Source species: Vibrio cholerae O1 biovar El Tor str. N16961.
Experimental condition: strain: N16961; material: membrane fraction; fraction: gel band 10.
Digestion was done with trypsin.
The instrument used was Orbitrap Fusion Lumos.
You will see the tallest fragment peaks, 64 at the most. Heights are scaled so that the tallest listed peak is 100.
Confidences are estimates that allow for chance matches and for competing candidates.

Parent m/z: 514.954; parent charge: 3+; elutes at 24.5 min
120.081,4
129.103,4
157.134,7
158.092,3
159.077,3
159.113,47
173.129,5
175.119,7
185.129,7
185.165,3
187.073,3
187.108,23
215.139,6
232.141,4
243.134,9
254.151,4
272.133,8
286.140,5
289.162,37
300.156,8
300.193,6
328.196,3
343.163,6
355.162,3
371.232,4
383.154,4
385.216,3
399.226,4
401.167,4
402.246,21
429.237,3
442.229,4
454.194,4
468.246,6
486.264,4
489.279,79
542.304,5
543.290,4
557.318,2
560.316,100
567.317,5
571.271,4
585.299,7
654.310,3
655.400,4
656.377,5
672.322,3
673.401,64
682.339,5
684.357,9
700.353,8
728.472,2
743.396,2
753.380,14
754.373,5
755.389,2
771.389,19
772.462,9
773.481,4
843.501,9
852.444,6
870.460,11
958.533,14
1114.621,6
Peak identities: 175.119 is y1; 232.141 is y2; 289.162 is y3; 402.246 is y4; 489.279 is y5; 560.316 is y6; 673.401 is y7; 772.462 is y8; 843.501 is y9; 958.533 is y10; 1114.621 is y12; 187.108 is b2; 300.193 is b3; 429.237 is b4; 700.353 is b7; 771.389 is b8; 870.460 is b9; 158.092 is y1-NH3; 272.133 is y3-NH3; 385.216 is y4-NH3; 542.304 is y6-H2O; 543.290 is y6-NH3; 656.377 is y7-NH3; 328.196 is y7-H2O^2; 468.246 is b5-H2O; 567.317 is b6-H2O; 682.339 is b7-H2O; 753.380 is b8-H2O; 852.444 is b9-H2O; 159.113 is a2; 743.396 is a8; 157.134 is internal-IA-CO; 159.077 is internal-AS; 185.129 is internal-IA; 187.073 is internal-EG; 215.139 is internal-LE-CO; 243.134 is internal-LE; 286.140 is internal-EGV; 300.156 is internal-LEG; 343.163 is internal-GVDA; 371.232 is internal-VIAS; 399.226 is internal-VLEG; 401.167 is internal-EGVD
Possible identities:
- SVLEGVDAVIASIGGR	confident
Modifications: none; Formula: C66H115N19O23; Organism: Vibrio cholerae; Measured neutral mass: 1541.840 Da; Order taken from the database: S1-V2, G5-V6